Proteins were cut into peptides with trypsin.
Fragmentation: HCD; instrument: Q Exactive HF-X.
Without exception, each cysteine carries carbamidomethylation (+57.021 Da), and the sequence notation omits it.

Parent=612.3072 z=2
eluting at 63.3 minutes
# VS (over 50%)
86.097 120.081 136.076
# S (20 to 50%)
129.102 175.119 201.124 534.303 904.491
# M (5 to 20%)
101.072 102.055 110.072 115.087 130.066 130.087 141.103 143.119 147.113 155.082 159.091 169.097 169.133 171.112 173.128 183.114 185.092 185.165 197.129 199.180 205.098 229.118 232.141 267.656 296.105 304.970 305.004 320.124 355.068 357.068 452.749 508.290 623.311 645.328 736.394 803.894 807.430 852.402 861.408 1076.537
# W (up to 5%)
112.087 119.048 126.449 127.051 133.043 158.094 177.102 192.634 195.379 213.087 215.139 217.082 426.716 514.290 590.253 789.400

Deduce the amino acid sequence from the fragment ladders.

The precursor is at m/z 612.3072, its charge is 2+, and its neutral mass is 1222.600 Da.

y fragments, read from the C-terminus, starting with one water and one proton (19.018):
y1 175.119: +156.101 = R
y2 232.141: +57.022 = G
y4 508.290: +276.149 = a gap that may be L/I + Y (this step gives no order)
y5 623.311: +115.021 = D
y6 736.394: +113.083 = L/I
y7 807.430: +71.036 = A
y8 904.491: +97.061 = P
y10 1076.537: +172.046 = a gap that may be D + G (this step gives no order)
Gap between the last y ion and the whole peptide (MH+): 147.07 = F

For the b series, read from the N-terminus and start from a proton (1.007):
b2 205.098: +204.091 = a gap that may be F + G (this step gives no order)
b3 320.124: +115.026 = D

Across the two ladders, b 205.098 to the complement of y 1076.537: 57.02 = G

Together the steps give FGDPALD<276.149>GR, with each open stretch written as its mass. Leu and Ile weigh the same, so both are written L.

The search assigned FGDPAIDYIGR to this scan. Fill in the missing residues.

Gap 276.149 -> YI (276.147)
Its calculated mass is 1222.598 Da, and the precursor gives 1222.600.

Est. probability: 99%
Peak identities: imm L/I (86.097) | imm R-NH3 (112.087) | imm F (120.081) | imm Y (136.076) | internal PA-CO (141.103) | internal IG-CO (143.119) | y1-NH3 (158.094) | internal PA (169.097) | internal IG (171.112) | y1 (175.119) | a2 (177.102) | internal DP-CO (185.092) | internal ID-CO (201.124) | b2 (205.098) | internal DP (213.087) | internal ID (229.118) | y2 (232.141) | b3 (320.124) | y8(2+) (452.749) | y4 (508.290) | y5 (623.311) | y6 (736.394) | y7 (807.430) | y8 (904.491) | y10 (1076.537)